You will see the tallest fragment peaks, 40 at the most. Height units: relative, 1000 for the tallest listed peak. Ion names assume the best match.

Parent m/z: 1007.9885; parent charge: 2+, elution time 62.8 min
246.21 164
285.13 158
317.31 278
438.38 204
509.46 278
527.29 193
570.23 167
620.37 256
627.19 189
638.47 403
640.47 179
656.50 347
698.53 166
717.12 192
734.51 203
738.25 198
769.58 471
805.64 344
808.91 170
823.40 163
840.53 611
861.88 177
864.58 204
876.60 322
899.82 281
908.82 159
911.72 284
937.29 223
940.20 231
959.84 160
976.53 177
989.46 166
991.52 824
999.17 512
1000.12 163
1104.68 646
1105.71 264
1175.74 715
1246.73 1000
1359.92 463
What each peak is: y2 at 246.21; y3 at 317.31; y6 at 620.37; y7 at 734.51; y8 at 805.64; y9 at 876.60; y10 at 991.52; y11 at 1104.68; y12 at 1175.74; y13 at 1246.73; y14 at 1359.92; y18²⁺ at 908.82; y19²⁺ at 937.29; b6 at 527.29; b7 at 656.50; b8 at 769.58; b9 at 840.53; b10 at 911.72; y18-H2O²⁺ at 899.82; b6-H2O at 509.46; b7-H2O at 638.47; parent-H2O²⁺ at 999.17; y11 isotope at 1105.71
Best candidate: AAGPTEEIAALDAANTSDAAR
Posterior probability: 0.99
Lower-ranked matches: none
Backbone bonds with an ion: 14 of 20; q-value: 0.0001; Observed mass: 2013.962 Da; Order not shown by the fragments: P4-E6, T16-D18, A20-R21

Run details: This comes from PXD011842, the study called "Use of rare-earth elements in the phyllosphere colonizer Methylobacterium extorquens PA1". Source species: Methylorubrum extorquens PA1. Sample conditions: strain: PA1; material: bacterial cells. The peptides result from digestion with trypsin. Fragmentation: HCD; instrument: Orbitrap Fusion. Fragment m/z values are accurate only to about 0.5.